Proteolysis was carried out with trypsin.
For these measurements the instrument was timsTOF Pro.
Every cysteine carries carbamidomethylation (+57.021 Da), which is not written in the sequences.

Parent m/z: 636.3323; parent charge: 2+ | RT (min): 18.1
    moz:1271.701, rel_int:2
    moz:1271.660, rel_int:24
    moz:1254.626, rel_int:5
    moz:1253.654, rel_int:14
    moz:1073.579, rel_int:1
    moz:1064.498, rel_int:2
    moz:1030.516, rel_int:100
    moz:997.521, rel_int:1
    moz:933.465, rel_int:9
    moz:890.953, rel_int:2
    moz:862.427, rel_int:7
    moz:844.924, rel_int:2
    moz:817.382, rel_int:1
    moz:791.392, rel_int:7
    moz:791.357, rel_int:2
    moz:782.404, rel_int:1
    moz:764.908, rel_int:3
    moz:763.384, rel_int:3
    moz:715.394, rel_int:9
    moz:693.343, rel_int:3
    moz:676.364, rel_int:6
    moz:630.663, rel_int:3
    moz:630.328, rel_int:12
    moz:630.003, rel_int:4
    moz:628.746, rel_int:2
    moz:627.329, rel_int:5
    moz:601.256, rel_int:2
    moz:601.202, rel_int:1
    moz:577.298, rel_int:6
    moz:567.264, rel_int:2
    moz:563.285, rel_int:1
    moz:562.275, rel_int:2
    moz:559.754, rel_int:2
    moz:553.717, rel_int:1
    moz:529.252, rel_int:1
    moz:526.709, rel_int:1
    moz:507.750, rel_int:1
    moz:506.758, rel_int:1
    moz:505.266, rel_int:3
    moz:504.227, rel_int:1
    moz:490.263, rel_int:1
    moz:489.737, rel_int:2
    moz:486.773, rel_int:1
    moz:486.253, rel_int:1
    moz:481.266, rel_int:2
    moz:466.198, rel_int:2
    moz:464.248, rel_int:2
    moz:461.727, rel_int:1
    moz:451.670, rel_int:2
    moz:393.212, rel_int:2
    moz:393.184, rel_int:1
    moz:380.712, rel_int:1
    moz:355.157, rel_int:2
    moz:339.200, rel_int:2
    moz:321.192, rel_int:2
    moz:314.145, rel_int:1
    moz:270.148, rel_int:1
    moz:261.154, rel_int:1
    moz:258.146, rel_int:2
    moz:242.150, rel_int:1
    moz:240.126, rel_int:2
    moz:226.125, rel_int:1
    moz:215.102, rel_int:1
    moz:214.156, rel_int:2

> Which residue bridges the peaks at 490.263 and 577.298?
The step is 87.035; serine (S) has residue mass 87.032 and matches it.

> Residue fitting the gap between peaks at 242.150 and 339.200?
It works out to 97.050, which fits proline (P) (residue mass 97.053).

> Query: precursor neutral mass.
The neutral mass is 1270.650 Da, from (m/z − 1.00728) × 2.

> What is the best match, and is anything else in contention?
QIPAADVSTQGGK, probability 99%

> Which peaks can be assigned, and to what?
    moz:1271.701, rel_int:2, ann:unknown
    moz:1271.660, rel_int:24, ann:p
    moz:1254.626, rel_int:5, ann:unknown
    moz:1253.654, rel_int:14, ann:unknown
    moz:1073.579, rel_int:1, ann:unknown
    moz:1064.498, rel_int:2, ann:unknown
    moz:1030.516, rel_int:100, ann:y11
    moz:997.521, rel_int:1, ann:unknown
    moz:933.465, rel_int:9, ann:y10
    moz:890.953, rel_int:2, ann:unknown
    moz:862.427, rel_int:7, ann:y9
    moz:844.924, rel_int:2, ann:unknown
    moz:817.382, rel_int:1, ann:unknown
    moz:791.392, rel_int:7, ann:y8
    moz:791.357, rel_int:2, ann:unknown
    moz:782.404, rel_int:1, ann:b8
    moz:764.908, rel_int:3, ann:unknown
    moz:763.384, rel_int:3, ann:unknown
    moz:715.394, rel_int:9, ann:unknown
    moz:693.343, rel_int:3, ann:unknown
    moz:676.364, rel_int:6, ann:y7
    moz:630.663, rel_int:3, ann:unknown
    moz:630.328, rel_int:12, ann:unknown
    moz:630.003, rel_int:4, ann:unknown
    moz:628.746, rel_int:2, ann:unknown
    moz:627.329, rel_int:5, ann:p-H2O^2+
    moz:601.256, rel_int:2, ann:unknown
    moz:601.202, rel_int:1, ann:unknown
    moz:577.298, rel_int:6, ann:y6
    moz:567.264, rel_int:2, ann:unknown
    moz:563.285, rel_int:1, ann:unknown
    moz:562.275, rel_int:2, ann:unknown
    moz:559.754, rel_int:2, ann:unknown
    moz:553.717, rel_int:1, ann:unknown
    moz:529.252, rel_int:1, ann:unknown
    moz:526.709, rel_int:1, ann:unknown
    moz:507.750, rel_int:1, ann:unknown
    moz:506.758, rel_int:1, ann:y11-H2O^2+
    moz:505.266, rel_int:3, ann:unknown
    moz:504.227, rel_int:1, ann:unknown
    moz:490.263, rel_int:1, ann:y5
    moz:489.737, rel_int:2, ann:unknown
    moz:486.773, rel_int:1, ann:unknown
    moz:486.253, rel_int:1, ann:unknown
    moz:481.266, rel_int:2, ann:unknown
    moz:466.198, rel_int:2, ann:unknown
    moz:464.248, rel_int:2, ann:b5-NH3
    moz:461.727, rel_int:1, ann:unknown
    moz:451.670, rel_int:2, ann:unknown
    moz:393.212, rel_int:2, ann:b4-NH3
    moz:393.184, rel_int:1, ann:unknown
    moz:380.712, rel_int:1, ann:unknown
    moz:355.157, rel_int:2, ann:unknown
    moz:339.200, rel_int:2, ann:b3
    moz:321.192, rel_int:2, ann:b3-H2O
    moz:314.145, rel_int:1, ann:unknown
    moz:270.148, rel_int:1, ann:unknown
    moz:261.154, rel_int:1, ann:y3
    moz:258.146, rel_int:2, ann:unknown
    moz:242.150, rel_int:1, ann:b2
    moz:240.126, rel_int:2, ann:unknown
    moz:226.125, rel_int:1, ann:unknown
    moz:215.102, rel_int:1, ann:int(DV)
    moz:214.156, rel_int:2, ann:a2

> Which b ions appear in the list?
b2, b3 and b8.

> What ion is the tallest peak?
m/z 1030.516 is y11: the last 11 residues (PAADVSTQGGK), charge 1+.

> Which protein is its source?
D-3-phosphoglycerate dehydrogenase (CCNA_03322, A0A0H3CCT7), residues 117 to 129.